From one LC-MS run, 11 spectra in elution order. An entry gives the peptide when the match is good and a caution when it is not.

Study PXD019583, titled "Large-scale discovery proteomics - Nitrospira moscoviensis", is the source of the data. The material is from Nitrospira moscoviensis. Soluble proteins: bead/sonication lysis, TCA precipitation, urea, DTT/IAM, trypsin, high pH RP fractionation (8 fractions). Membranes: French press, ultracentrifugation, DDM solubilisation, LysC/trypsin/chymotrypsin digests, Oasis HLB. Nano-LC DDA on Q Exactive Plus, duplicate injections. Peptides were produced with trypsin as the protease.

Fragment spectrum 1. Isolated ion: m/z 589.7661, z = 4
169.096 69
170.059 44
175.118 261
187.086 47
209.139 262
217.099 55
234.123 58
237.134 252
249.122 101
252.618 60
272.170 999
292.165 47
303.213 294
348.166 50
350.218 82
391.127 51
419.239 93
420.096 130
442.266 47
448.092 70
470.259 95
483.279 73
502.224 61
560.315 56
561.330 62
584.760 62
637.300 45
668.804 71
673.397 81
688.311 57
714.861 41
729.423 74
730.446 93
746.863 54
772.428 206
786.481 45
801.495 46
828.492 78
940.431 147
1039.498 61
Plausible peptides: {"YKEFM[+15.9949]SATGHPAPAYWDDPR as its M+1 isotope": 0.90}
Ions assigned: y2 272.170, y1 175.118, b12 2+ 668.804, b10 2+ 584.760, y4 502.224, b2 292.165

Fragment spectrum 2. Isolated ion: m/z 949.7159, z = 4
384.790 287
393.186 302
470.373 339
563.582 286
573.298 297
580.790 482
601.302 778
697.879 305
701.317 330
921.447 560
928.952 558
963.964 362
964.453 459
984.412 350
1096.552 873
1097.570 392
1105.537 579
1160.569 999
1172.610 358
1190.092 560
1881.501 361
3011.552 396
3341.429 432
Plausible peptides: {"DRSHAAGGMTPPAALTPSHAPSVPAPSAPAAGSAAM[+15.9949]NINK as its M+3 isotope": 0.60}
Ions assigned: y12 1160.569, b23 2+ 1105.537, y9 921.447, y12 2+ 580.790, b20 2+ 963.964, internal PSHA 393.186

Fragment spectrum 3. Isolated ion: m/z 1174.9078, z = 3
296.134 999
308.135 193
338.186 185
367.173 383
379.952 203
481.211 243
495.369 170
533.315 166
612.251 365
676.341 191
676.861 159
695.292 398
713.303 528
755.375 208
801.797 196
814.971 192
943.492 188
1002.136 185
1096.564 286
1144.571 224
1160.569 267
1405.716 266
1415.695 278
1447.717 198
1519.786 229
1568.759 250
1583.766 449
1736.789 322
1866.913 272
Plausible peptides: {"SHAAGGMTPPAALTPSHAPSVPAPSAPAAGSAAM[+15.9949]NINK as its M+1 isotope": 0.90}
Ions assigned: b3 296.134, b8 713.303, y17 1583.766, b8-H2O 695.292, b4 367.173, b7 612.251, y12-CH4SO 1096.564, y15 1415.695, y20 1866.913, y12 1160.569, b6 481.211, y17-CH4SO 1519.786, b13-H2O 1144.571, b16 1447.717

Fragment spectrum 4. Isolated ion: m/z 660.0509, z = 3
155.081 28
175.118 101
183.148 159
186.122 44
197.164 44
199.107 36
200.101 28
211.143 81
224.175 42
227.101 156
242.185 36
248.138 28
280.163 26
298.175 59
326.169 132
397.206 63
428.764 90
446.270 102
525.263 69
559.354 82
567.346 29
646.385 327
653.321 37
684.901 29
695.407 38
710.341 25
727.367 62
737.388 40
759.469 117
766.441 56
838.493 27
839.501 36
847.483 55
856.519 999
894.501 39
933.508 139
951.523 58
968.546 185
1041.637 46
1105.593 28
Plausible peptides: no confident match

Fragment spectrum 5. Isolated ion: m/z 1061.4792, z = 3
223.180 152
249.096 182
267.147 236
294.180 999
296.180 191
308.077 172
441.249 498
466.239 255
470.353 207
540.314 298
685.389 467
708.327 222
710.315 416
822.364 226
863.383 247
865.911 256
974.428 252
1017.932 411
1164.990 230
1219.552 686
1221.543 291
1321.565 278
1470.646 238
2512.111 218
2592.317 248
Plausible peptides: {"LDQHTDHC[+57.0215]LVHTGQNYDYELSDVFFK as its M+1 isotope": 0.60}
Ions assigned: y2 294.180, b10 1219.552, y3 441.249, b6 710.315, b17 2+ 1017.932, y4 540.314, b22 2+ 1321.565

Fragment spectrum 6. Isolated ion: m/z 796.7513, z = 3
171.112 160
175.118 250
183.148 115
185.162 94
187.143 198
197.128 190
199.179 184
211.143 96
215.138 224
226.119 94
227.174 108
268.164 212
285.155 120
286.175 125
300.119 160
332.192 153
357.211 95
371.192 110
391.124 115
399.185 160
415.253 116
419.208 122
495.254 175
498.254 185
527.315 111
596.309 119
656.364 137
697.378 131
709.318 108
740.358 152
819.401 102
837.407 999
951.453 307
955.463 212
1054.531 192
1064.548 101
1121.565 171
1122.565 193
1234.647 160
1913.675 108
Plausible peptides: {"LTAAGIEPSDVVIGINPGSTYGGAK as its M+1 isotope": 0.99}
Ions assigned: y9 837.407, y10 951.453, b2 215.138, b10 955.463, b3-H2O 268.164, a2 187.143, y12 isotope 1122.565, b11 1054.531, b2-H2O 197.128, internal PSDVV 498.254, y5 495.254, y12 1121.565, internal PSDV 399.185, y13 1234.647, internal GI 171.112, internal PSD 300.119, y4 332.192, y8 740.358, b7 656.364, b3 286.175, y9 2+ 419.208, internal GIN 285.155, y6 596.309, b6 527.315, internal AGIE 371.192, y9-H2O 819.401, y11 1064.548, b4 357.211

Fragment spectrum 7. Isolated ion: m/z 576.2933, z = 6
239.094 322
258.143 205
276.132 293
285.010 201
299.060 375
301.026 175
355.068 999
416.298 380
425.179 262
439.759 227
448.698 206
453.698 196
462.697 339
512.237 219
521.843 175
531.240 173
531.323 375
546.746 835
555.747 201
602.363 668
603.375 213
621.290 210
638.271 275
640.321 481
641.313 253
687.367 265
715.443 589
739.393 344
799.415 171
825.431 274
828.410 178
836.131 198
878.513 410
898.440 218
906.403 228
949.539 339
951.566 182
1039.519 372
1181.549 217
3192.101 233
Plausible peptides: {"AYHEHGASAVSVLTDKEFFQGDLAYLADIKR as its M+1 isotope": 0.90}
Ions assigned: b11-H2O 2+ 546.746, y5 602.363, y6 715.443, y7 878.513, y3 416.298, y4 531.323, y8 949.539, b9 2+ 462.697, internal FQ 276.132, b5 638.271, b9-H2O 906.403, y7 2+ 439.759, b10 2+ 512.237, b17 2+ 898.440, internal KE 258.143, b11 2+ 555.747, b9-H2O 2+ 453.698

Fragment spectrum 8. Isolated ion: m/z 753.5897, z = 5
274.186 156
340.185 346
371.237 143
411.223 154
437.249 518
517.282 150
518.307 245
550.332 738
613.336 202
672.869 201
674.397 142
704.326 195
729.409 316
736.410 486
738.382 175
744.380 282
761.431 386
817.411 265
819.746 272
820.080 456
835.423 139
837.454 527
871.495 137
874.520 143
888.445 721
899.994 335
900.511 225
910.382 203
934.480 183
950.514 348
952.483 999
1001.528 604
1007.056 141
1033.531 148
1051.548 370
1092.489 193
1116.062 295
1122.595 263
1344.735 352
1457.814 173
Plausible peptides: {"GSDIVHDADVTILTPDLHIATLDKDASLDIEMTVK as its M+2 isotope": 0.45, "GTNDKESPM[+15.9949]PAIHKPPISLSLPELAAVDTWLYVR as its M+2 isotope": 0.20}
Ions assigned (top candidate): y7-H2O 817.411, b9 910.382, b11-H2O 1092.489, b20-H2O 2+ 1033.531, y7 835.423

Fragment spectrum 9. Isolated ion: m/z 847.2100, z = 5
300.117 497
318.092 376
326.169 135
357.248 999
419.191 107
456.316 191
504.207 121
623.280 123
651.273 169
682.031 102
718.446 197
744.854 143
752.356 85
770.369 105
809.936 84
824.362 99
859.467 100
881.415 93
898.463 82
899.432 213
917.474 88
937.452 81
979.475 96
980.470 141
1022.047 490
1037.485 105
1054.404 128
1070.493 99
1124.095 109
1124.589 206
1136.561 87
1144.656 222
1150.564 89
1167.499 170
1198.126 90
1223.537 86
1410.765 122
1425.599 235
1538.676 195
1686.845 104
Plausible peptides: {"SDDAGGVWHEISGNLPSDFGFPIDVHAHEPDTIYVVPIK as its M+1 isotope": 0.90}
Ions assigned: y3 357.248, internal PSD 300.117, y18 2+ 1022.047, b3 318.092, b14 1425.599, y10 1144.656, y20 2+ isotope 1124.589, y6 718.446, b15 1538.676, y4 456.316, b11 1167.499, internal PSDFGF 651.273, internal PID 326.169, b10 1054.404, y12 1410.765, internal PSDFG 504.207, y20 2+ 1124.095, y15 2+ 859.467, y14 2+ 809.936, y24 3+ 898.463

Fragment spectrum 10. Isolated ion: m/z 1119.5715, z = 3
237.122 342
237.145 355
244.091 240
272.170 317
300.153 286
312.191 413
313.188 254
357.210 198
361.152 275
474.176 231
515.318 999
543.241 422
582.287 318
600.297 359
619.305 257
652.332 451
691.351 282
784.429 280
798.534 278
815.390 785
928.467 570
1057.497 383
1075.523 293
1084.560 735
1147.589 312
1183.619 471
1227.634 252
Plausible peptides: {"SNVDLAIAYPITPQSETMQLVGVLYGEGYVK as its M+1 isotope": 0.60}
Ions assigned: y7 815.390, y10 1084.560, y8 928.467, y11 1183.619, y6 652.332, internal PQSET 543.241, internal PIT 312.191, b6 600.297, b6-H2O 582.287, y21-H2O 2+ 1147.589, internal DLA 300.153, b8 784.429, internal TMQ 361.152, internal GEG 244.091

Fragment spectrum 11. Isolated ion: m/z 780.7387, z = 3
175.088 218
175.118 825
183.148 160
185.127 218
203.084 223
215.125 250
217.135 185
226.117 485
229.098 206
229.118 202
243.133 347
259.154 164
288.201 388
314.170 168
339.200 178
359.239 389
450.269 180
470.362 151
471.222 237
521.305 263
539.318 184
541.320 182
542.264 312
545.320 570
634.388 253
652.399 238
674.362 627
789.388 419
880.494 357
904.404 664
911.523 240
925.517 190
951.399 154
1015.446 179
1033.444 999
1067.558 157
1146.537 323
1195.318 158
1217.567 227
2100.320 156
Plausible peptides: {"IGPSILAPMLEALEDDEWAIR as its M+1 isotope": 0.85}
Ions assigned: y8 1033.444, y1 175.118, y7 904.404, y5 674.362, y4 545.320, y6 789.388, y3 359.239, y2 288.201, b9 880.494, internal LE 243.133, y9 1146.537, internal PMLEA 542.264, b7-H2O 634.388, b7 652.399, internal PMLE 471.222, y10 1217.567, internal LA 185.127, internal PM 229.098, b5-H2O 450.269, y8-H2O 1015.446, internal LEA 314.170